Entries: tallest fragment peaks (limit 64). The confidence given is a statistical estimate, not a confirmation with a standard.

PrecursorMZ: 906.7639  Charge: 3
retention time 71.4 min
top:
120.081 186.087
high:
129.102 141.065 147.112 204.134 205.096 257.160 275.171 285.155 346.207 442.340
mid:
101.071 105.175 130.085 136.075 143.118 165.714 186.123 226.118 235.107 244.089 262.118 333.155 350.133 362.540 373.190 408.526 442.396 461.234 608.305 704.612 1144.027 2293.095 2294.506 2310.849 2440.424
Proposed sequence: GGAVFGAENFANIERDEVFSFDAAGK
Posterior probability: 90%
Modifications: none
Calculated monoisotopic mass: 2717.2722 Da
Intensity explained: 72%
Bond coverage: 9 of 25
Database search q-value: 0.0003
Order not shown by the fragments: G1-A3, G6-S20
Interpreted peaks:
ion	m/z
immonium F	120.081
y_1-H2O	129.102
y_1-NH3	130.085
y_1	147.112
b_3	186.087
y_2-H2O	186.123
y_2	204.134
internal-FG	205.096
internal-FS	235.107
y_3-H2O	257.160
internal-NF	262.118
y_3	275.171
b_4	285.155
internal-NFA	333.155
y_4	346.207
internal-SFD	350.133
y_5	461.234
y_6	608.305
y_21^2	1144.027

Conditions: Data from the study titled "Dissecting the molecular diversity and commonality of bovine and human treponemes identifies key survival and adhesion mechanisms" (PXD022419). Conditions of this sample: material: cell pellet. enzyme=trypsin. Measured on Q Exactive.